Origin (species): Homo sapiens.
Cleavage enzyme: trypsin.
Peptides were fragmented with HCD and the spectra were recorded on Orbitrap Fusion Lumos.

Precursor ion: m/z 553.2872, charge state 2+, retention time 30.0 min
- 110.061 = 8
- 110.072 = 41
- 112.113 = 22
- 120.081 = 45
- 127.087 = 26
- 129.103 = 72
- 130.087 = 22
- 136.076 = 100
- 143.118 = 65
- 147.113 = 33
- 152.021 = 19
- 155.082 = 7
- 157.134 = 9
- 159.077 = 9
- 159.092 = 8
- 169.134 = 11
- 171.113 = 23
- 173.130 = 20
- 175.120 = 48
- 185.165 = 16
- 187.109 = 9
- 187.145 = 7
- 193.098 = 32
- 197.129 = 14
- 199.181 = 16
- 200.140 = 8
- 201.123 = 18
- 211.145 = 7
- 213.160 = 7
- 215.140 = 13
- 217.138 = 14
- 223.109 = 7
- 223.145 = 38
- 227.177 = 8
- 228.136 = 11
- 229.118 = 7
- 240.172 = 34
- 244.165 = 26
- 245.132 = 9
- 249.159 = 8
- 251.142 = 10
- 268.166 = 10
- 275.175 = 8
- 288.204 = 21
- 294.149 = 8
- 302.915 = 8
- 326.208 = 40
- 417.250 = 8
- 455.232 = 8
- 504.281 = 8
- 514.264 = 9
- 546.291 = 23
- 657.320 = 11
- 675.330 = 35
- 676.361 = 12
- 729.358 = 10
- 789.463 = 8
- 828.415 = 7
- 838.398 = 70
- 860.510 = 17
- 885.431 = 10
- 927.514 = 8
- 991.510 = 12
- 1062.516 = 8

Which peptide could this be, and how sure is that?
(+26.02)-QLYEEEIR
Confidence in the match: 85%

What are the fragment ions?
175.120	y1
288.204	y2
417.250	y3
546.291	y4
675.330	y5
838.398	y6
155.082	b1
268.166	b2
657.320	y5-H2O
251.142	b2-NH3
127.087	a1
240.172	a2
136.076	Imm-Y

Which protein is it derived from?
Keratin, type II cytoskeletal 8 (KRT8, P05787), residues 226 to 233.

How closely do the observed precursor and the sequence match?
Expected m/z 553.2798; deviation +13.3 ppm.

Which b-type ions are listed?
b1 and b2.

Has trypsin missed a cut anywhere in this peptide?
Count: 0.